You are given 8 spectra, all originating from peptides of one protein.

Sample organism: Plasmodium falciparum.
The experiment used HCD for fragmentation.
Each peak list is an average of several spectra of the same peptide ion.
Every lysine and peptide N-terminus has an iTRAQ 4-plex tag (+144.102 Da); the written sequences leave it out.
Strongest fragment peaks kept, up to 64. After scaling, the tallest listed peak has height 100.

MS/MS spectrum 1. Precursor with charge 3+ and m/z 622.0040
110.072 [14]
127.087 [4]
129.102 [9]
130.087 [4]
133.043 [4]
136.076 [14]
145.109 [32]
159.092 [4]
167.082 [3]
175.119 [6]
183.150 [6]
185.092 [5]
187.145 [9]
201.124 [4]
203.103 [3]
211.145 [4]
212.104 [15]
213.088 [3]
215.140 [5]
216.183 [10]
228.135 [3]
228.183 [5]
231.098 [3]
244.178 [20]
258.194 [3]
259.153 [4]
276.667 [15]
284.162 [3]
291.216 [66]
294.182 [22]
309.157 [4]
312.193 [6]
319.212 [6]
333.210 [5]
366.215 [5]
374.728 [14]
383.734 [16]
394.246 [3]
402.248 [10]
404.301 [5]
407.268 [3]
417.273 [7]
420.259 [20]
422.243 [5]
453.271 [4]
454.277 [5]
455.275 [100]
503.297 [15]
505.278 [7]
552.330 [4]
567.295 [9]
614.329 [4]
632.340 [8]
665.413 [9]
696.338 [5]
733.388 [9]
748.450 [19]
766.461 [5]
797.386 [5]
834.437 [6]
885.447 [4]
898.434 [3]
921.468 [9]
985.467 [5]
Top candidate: VPNPLTISTTEM(ox)EK
Reliability: almost certain
Other possibilities: -
Fragment matches: {"b3": 455.275, "y1": 291.216, "cleaved tag": 145.109, "int PLT-H2O": 294.182, "b1": 244.178, "y2": 420.259, "b6-H2O": 748.450, "y3-CH4SO": 503.297, "int PN": 212.104, "a1": 216.183, "y2-H2O": 402.248, "y7-CH4SO": 921.468, "int LT-CO": 187.145, "y3": 567.295, "y5-CH4SO": 733.388, "b5": 665.413, "y4-CH4SO": 632.340, "y6-CH4SO": 834.437, "int PL-CO": 183.150, "int PLT": 312.193, "int LT": 215.140, "y4": 696.338, "b6": 766.461, "y7": 985.467, "y5": 797.386, "int PNPL": 422.243, "int TT-H2O": 185.092, "int PNP": 309.157, "b4": 552.330, "int IS": 201.124, "int PL": 211.145, "y6": 898.434, "int TT": 203.103, "int TE-H2O": 213.088, "int TE": 231.098}

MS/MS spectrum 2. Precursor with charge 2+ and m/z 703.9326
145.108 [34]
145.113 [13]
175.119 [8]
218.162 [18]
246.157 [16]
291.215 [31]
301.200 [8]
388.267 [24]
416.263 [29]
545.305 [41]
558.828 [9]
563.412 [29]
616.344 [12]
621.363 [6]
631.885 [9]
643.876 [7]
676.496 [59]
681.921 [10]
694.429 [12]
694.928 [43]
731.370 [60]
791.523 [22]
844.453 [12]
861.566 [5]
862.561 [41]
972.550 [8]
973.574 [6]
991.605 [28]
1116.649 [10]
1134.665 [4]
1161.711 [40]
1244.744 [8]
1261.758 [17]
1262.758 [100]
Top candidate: TGLEADIKK
Reliability: almost certain
Other possibilities: -
Fragment matches: {"b6": 731.370, "y3": 676.496, "precursor-H2O++": 694.928, "b4": 545.305, "y5": 862.561, "y8": 1161.711, "cleaved tag": 145.108, "y1": 291.215, "y2": 563.412, "b3": 416.263, "y6": 991.605, "a3": 388.267, "y4": 791.523, "a1": 218.162, "b1": 246.157, "b7": 844.453, "b5": 616.344, "b8": 1116.649, "b8++": 558.828}

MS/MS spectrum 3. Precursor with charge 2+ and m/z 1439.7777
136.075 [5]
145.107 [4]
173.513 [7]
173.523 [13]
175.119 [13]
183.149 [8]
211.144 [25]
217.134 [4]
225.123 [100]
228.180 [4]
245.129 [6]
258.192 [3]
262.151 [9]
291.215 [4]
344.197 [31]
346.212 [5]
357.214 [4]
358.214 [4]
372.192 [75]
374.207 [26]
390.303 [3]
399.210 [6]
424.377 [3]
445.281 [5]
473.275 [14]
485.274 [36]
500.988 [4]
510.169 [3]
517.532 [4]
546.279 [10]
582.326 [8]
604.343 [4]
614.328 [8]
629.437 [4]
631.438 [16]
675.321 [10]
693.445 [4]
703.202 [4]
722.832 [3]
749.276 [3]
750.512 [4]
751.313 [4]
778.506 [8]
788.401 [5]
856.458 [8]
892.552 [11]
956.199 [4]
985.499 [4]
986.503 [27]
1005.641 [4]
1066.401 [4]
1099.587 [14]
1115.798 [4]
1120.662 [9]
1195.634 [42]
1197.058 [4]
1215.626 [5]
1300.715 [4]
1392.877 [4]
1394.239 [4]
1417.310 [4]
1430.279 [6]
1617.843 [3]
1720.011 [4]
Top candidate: TIKFNIDSLFTDPLELEYYLR
Reliability: almost certain
Other possibilities: -
Fragment matches: {"y9": 1195.634, "b3": 631.438, "y1": 175.119, "b5": 892.552, "b7": 1120.662, "y4": 614.328, "b4": 778.506, "y6": 856.458, "imm(Y)": 136.075, "a4": 750.512, "y7": 985.499, "b6": 1005.641, "cleaved tag": 145.107}

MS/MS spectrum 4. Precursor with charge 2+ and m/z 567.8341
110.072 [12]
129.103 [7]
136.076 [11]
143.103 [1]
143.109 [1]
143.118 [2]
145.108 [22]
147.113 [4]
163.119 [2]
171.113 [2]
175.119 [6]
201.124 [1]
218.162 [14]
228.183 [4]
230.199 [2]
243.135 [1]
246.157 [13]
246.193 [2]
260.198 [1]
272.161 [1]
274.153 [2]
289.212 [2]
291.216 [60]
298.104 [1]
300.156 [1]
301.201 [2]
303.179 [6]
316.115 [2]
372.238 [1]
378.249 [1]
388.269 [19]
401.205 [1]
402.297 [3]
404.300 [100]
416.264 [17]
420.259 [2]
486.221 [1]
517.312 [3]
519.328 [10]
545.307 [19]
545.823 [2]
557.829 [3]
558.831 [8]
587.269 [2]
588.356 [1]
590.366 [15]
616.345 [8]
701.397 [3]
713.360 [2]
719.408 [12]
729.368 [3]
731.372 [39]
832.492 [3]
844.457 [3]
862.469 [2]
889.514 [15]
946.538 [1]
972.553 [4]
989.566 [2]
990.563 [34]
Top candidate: TGLEADIK
Reliability: almost certain
Other possibilities: -
Fragment matches: {"y2": 404.300, "y1": 291.216, "b6": 731.372, "cleaved tag": 145.108, "a3": 388.269, "b4": 545.307, "b3": 416.264, "y4": 590.366, "y7": 889.514, "a1": 218.162, "b1": 246.157, "y5": 719.408, "y3": 519.328, "precursor-H2O++": 558.831, "b5": 616.345, "b2": 303.179, "a4": 517.312, "y5-H2O": 701.397, "b7": 844.457, "y6": 832.492, "int GL-CO": 143.118, "b6-H2O": 713.360, "int GL": 171.113, "int EAD": 316.115, "int EAD-H2O": 298.104, "int LE": 243.135, "int GLE": 300.156, "a5": 588.356}

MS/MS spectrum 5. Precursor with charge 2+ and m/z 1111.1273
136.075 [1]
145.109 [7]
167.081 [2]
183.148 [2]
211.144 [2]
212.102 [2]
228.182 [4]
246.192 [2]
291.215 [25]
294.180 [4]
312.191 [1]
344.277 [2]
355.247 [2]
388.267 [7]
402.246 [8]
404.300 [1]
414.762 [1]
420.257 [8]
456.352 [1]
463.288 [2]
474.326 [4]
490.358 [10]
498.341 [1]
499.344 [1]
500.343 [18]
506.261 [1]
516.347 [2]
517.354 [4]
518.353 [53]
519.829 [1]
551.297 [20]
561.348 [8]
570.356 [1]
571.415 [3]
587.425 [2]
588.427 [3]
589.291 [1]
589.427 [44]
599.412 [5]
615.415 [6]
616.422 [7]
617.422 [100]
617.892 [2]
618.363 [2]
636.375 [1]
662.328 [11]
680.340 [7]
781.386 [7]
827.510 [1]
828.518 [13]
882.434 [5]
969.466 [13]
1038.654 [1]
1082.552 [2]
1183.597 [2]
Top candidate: TKVPNPLTISTTEMEK
Reliability: almost certain
Other possibilities: -
Fragment matches: {"b3": 617.422, "b2": 518.353, "a3": 589.427, "y1": 291.215, "y3": 551.297, "b2-H2O": 500.343, "b5": 828.518, "y7": 969.466, "y4-H2O": 662.328, "a2": 490.358, "y2-H2O": 402.246, "y2": 420.257, "b8-H2O++": 561.348, "y4": 680.340, "cleaved tag": 145.109, "y5": 781.386, "y6": 882.434, "b3-H2O": 599.412, "int PLT-H2O": 294.180, "int PL-CO": 183.148, "int PN": 212.102, "int PL": 211.144, "y9": 1183.597, "y8": 1082.552, "b9-H2O++": 617.892, "b8++": 570.356, "b7": 1038.654, "int PNPLTI": 636.375, "int PLT": 312.191}

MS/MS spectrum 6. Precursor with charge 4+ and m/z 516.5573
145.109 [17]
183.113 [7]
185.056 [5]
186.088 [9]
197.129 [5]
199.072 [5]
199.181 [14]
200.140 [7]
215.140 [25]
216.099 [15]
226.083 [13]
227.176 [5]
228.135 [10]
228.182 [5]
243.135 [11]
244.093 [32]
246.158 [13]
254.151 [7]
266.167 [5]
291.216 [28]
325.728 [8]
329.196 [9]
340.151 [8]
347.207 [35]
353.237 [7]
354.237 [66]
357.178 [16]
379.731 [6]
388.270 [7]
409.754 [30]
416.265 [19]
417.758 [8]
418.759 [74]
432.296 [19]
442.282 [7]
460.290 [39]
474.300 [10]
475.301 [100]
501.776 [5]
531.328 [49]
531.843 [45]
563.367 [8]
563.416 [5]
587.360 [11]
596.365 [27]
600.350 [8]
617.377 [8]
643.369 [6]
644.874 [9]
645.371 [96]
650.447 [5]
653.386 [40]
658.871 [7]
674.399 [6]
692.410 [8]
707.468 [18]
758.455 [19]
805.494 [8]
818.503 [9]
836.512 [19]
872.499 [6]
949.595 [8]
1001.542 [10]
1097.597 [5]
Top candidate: TTIANINELIEGSKK
Reliability: almost certain
Other possibilities: -
Fragment matches: {"y6++": 475.301, "b5": 645.371, "y5++": 418.759, "y4++": 354.237, "b4": 531.328, "y7++": 531.843, "y9++": 653.386, "b3": 460.290, "b2": 347.207, "int NE": 244.093, "y5-H2O++": 409.754, "y1": 291.216, "y8++": 596.365, "int TI": 215.140, "b6": 758.455, "a3": 432.296, "y5": 836.512, "y4": 707.468, "cleaved tag": 145.109, "int INE": 357.178, "int NE-CO": 216.099, "int LI-CO": 199.181, "int NE-H2O": 226.083, "b1": 246.158, "int EL": 243.135, "y8-H2O++": 587.360, "int NI": 228.135, "b8": 1001.542, "y5-H2O": 818.503, "int AN": 186.088, "y9-NH3++": 644.874, "b2-H2O": 329.196, "y6": 949.595, "y3++": 325.728, "a5": 617.377, "b3-H2O": 442.282, "int NI-CO": 200.140, "b7": 872.499, "b9-NH3": 1097.597, "y2": 563.416, "int LI": 227.176, "y3": 650.447, "int TI-H2O": 197.129}

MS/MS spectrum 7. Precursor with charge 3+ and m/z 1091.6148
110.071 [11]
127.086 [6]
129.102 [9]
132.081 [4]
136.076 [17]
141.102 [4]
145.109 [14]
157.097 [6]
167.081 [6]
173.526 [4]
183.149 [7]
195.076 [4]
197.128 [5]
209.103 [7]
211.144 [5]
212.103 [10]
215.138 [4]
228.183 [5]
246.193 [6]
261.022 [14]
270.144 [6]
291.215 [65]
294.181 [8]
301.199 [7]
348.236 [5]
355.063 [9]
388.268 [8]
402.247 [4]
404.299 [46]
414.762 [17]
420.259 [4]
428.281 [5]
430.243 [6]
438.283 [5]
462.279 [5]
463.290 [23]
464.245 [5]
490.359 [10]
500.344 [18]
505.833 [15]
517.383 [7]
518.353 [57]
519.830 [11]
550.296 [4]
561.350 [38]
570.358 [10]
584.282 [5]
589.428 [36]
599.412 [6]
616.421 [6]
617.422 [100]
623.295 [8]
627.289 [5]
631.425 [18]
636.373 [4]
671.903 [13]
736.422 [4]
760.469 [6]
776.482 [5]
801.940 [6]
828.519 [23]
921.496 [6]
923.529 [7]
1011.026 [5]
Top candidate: TKVPNPLTISTTEMEKFYENILK
Reliability: almost certain
Other possibilities: -
Fragment matches: {"b3": 617.422, "y1": 291.215, "b2": 518.353, "y2": 404.299, "b8-H2O++": 561.350, "a3": 589.428, "b6++": 463.290, "b5": 828.519, "y4": 631.425, "b2-H2O": 500.344, "b5++": 414.762, "imm(Y)": 136.076, "cleaved tag": 145.109, "y8++": 671.903, "b7++": 519.830, "a2": 490.359, "int PN": 212.103, "b8++": 570.358, "y6": 923.529, "int PL-CO": 183.149, "y3": 517.383, "y5": 760.469, "y10++": 801.940, "b3-H2O": 599.412, "int VP": 197.128, "int PL": 211.144, "y14++": 1011.026, "int LT": 215.138, "int PNPLTI": 636.373, "y9++": 736.422, "int EK": 402.247}

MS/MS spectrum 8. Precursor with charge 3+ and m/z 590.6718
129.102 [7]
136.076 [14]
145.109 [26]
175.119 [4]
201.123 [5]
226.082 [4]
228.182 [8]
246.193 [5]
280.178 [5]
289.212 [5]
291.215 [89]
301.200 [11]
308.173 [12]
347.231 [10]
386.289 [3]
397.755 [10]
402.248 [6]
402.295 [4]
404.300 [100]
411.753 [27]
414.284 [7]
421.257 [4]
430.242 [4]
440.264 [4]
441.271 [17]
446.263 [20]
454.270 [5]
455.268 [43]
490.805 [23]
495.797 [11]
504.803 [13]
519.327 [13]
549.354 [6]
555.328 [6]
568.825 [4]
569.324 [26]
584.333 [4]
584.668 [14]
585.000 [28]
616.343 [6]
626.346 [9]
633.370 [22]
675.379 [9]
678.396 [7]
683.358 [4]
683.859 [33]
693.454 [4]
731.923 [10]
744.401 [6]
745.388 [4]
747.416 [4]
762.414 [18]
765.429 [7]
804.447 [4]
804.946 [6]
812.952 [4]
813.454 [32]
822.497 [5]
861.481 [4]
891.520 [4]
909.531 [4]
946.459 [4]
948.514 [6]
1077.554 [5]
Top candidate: YIKESVENDIK
Reliability: almost certain
Other possibilities: -
Fragment matches: {"y2": 404.300, "y1": 291.215, "b5++": 455.268, "b9++": 683.859, "precursor-NH3+++": 585.000, "b4++": 411.753, "b7++": 569.324, "cleaved tag": 145.109, "y4": 633.370, "b5-H2O++": 446.263, "y5": 762.414, "imm(Y)": 136.076, "precursor-H2O+++": 584.668, "y3": 519.327, "b6++": 504.803, "b1": 308.173, "b6-H2O++": 495.797, "b3++": 347.231, "y10++": 731.923, "b8++": 626.346, "y9++": 675.379, "int KE": 402.248, "y5-H2O": 744.401, "y7": 948.514, "y4-NH3": 616.343, "y8": 1077.554, "a1": 280.178, "b4": 822.497, "y6": 861.481, "b5": 909.531, "y5-NH3": 745.388, "b2": 421.257, "b5-H2O": 891.520, "b3": 693.454, "y2-H2O": 386.289}

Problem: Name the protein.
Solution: Merozoite surface protein 1 (MSP1, Q8I0U8).